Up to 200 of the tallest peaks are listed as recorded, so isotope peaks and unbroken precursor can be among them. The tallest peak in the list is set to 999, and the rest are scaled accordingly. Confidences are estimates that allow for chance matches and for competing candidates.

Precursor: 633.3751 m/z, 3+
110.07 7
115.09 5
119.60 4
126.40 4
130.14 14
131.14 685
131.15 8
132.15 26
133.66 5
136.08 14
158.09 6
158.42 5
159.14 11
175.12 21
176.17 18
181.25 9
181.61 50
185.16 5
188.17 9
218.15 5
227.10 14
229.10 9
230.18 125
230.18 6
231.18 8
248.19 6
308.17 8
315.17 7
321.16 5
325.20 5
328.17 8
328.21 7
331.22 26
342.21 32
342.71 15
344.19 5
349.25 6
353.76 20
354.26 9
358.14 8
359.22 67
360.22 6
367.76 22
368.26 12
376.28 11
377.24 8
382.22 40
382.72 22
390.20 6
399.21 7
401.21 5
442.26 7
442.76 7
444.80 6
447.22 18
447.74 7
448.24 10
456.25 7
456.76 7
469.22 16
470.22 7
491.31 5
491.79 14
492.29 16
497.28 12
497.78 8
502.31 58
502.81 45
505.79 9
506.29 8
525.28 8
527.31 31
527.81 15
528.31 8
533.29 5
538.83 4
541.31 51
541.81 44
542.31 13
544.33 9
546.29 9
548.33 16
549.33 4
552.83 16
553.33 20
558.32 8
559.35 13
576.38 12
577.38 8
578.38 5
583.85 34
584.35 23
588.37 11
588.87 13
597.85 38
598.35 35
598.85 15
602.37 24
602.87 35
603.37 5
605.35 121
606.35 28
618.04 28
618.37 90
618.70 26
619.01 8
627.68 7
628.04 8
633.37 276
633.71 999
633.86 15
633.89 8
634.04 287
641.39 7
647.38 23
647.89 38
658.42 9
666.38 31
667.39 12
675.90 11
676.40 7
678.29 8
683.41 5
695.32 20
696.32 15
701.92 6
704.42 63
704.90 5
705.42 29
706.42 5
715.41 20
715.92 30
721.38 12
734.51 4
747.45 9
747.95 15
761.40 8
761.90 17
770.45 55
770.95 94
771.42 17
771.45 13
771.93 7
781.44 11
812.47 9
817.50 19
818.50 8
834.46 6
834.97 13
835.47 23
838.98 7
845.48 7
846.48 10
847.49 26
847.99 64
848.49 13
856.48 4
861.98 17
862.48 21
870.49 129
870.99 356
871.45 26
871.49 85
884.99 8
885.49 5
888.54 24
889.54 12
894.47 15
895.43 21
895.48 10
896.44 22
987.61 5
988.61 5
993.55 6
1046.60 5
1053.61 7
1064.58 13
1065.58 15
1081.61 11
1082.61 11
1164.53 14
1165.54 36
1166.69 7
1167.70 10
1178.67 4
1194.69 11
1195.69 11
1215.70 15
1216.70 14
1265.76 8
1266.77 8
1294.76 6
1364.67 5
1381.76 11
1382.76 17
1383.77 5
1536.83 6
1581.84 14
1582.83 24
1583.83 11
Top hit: [TMT6plex]-EPARPMVAIVGGS[Formyl]K[TMT6plex]
Posterior probability: 85%
Lower-ranked matches: -
PTMs: a TMT 6/10/11-plex tag on the N-terminus, formylation on S13 and a TMT 6/10/11-plex tag on K14 | Elemental formula: C78[13C]8H146N20[15N]2O23S | Theoretical neutral mass: 1897.0861 Da | Intensity explained: 38% | Source protein: Phosphoglycerate kinase (pgk, Q8XD03) | Taxon: Escherichia coli | Observed mass: 1897.103 Da
Annotated peaks: 130.14 is reporter | 131.14 is reporter | 131.15 is reporter | 132.15 is reporter isotope | 325.20 is int PAR | 328.17 is int PMV | 331.22 is a1 | 342.21 is b4^2 | 342.71 is b4^2 isotope | 359.22 is b1 | 360.22 is b1 isotope | 376.28 is y1 | 382.22 is b5-17^2 | 382.72 is b5-17^2 isotope | 399.21 is int PMVA | 447.74 is b6-17^2 | 456.25 is b6^2 | 456.76 is b6^2 isotope | 491.31 is y2 | 497.28 is b7-17^2 | 497.78 is b7-17^2 isotope | 505.79 is b7^2 | 506.29 is b7^2 isotope | 527.31 is b3 | 528.31 is b3 isotope | 541.31 is b8^2 | 541.81 is b8^2 isotope | 542.31 is b8^2 2nd isotope | 548.33 is y3 | 549.33 is y3 isotope | 597.85 is b9^2 | 598.35 is b9^2 isotope | 598.85 is b9^2 2nd isotope | 605.35 is y4 | 606.35 is y4 isotope | 633.37 is parent^3 | 647.38 is b10^2 | 666.38 is b4-17 | 667.39 is b4-17 isotope | 675.90 is b11^2 | 676.40 is b11^2 isotope | 683.41 is b4 | 704.42 is y5 | 705.42 is y5 isotope | 770.45 is y13^2 | 770.95 is y13^2 isotope | 771.45 is y13^2 2nd isotope | 817.50 is y6 | 818.50 is y6 isotope | 888.54 is y7 | 889.54 is y7 isotope | 894.47 is b6-17 | 895.48 is b6-17 isotope | 987.61 is y8 | 988.61 is y8 isotope | 993.55 is b7-17 | 1053.61 is a8 | 1064.58 is b8-17 | 1065.58 is b8-17 isotope | 1081.61 is b8 | 1082.61 is b8 isotope | 1166.69 is a9 | 1167.70 is a9 isotope | 1194.69 is b9 | 1195.69 is b9 isotope | 1215.70 is y10 | 1216.70 is y10 isotope

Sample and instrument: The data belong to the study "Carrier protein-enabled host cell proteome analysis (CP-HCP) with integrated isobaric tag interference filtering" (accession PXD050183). Taxonomy: Escherichia coli. The sample: strain: DH5-alpha; material: cell lysate digest; medium: LB broth. Digestion enzyme: trypsin. MS2 spectra: HCD, acquired on Orbitrap Fusion.